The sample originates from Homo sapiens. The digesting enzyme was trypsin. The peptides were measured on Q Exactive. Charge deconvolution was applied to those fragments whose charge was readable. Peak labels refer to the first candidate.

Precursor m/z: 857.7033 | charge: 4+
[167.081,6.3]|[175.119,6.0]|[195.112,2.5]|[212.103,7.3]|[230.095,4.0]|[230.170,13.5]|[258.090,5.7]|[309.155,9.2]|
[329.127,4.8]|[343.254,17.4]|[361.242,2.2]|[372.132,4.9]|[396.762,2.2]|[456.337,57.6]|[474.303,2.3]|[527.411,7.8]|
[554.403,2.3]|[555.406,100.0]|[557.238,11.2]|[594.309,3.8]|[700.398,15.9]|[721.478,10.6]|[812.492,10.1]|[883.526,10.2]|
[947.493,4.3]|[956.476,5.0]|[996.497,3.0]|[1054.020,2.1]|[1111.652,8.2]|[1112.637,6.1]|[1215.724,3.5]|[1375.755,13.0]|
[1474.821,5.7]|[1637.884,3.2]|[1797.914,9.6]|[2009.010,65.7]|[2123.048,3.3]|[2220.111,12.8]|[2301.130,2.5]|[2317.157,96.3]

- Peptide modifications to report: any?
  Yes, the peptide has a TMT 6/10/11-plex tag on the N-terminus, carbamidomethylation on C5, carbamidomethylation on C14, carbamidomethylation on C17 and a TMT 6/10/11-plex tag on K20.

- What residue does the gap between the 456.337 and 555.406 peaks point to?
  Taking the difference yields 99.069, in agreement with valine (V), residue mass 99.068.

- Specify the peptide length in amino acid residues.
  26 residues in total.

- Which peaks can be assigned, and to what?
  175.119 = y1+, 195.112 = internal PP, 212.103 = internal PN, 230.095 = internal PC(cam)-CO, 230.170 = cleaved tag, 258.090 = internal PC(cam), 309.155 = internal PPN, 329.127 = internal PC(cam)A, 343.254 = b1+, 372.132 = internal PNC(cam), 456.337 = b2+, 474.303 = y4+, 527.411 = a3+, 555.406 = b3+, 557.238 = internal PC(cam)ALD, 700.398 = y6+, 812.492 = b5+, 883.526 = b6+, 956.476 = y14++, 996.497 = y15-NH3++, 1215.724 = y9+, 1375.755 = y10+, 1474.821 = y11+, 1637.884 = y12+, 1797.914 = y13+, 2009.010 = y15+, 2123.048 = y16+, 2220.111 = y17+, 2317.157 = y18+

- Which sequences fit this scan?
  (tmt)-LLVPC(cam)ALDPPNPNC(cam)YVC(cam)ASK(tmt)PEVTVR (confidence 0.99)